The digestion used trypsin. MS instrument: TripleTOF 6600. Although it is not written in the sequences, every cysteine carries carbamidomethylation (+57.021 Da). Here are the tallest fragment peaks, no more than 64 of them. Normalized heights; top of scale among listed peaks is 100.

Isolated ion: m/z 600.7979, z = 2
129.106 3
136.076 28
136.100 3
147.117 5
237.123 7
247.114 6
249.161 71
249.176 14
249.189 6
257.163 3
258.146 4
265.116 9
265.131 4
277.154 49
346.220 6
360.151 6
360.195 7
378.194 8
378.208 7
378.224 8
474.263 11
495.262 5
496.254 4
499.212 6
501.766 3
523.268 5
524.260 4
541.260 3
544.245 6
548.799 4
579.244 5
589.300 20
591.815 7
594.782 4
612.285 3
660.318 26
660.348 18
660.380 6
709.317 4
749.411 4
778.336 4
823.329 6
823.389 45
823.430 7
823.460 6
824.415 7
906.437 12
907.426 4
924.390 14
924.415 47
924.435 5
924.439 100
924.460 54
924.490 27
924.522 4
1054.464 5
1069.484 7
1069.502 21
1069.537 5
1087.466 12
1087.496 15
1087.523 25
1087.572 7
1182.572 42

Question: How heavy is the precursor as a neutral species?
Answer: 1199.581 Da, the result of (m/z minus 1.00728) times 2.

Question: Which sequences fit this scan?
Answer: IYTYADQAQK (very high)

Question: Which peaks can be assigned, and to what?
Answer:
474.263 → y4
589.300 → y5
660.318 → y6
823.389 → y7
924.439 → y8
1087.496 → y9
544.245 → y9++
277.154 → b2
378.208 → b3
541.260 → b4
1054.464 → b9
258.146 → y2-NH3
906.437 → y8-H2O
907.426 → y8-NH3
1069.502 → y9-H2O
360.195 → b3-H2O
709.317 → b6-H2O
249.161 → a2
237.123 → internal-YT-CO
265.116 → internal-YT
499.212 → internal-YTYA
136.076 → immonium Y

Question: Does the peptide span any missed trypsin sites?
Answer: There are none.

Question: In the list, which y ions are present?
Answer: y4, y5, y6, y7, y8 and y9.